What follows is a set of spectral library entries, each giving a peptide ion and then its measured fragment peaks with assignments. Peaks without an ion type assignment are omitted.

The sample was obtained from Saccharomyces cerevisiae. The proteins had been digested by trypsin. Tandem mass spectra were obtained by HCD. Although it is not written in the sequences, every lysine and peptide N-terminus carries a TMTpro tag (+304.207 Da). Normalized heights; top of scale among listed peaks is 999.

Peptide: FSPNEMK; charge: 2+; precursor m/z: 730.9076
#1 305.213,833 <cleaved tag>
#2 424.287,387 <a1>
#3 451.319,999 <y1>
#4 452.281,924 <b1>
#5 511.318,292 <a2>
#6 539.313,894 <b2>
#7 582.358,512 <y2>
#8 711.401,191 <y3>
#9 851.454,153 <a5>
#10 879.449,277 <b5>
#11 922.494,798 <y5>
#12 1009.525,368 <y6>
Assignment confidence: 98%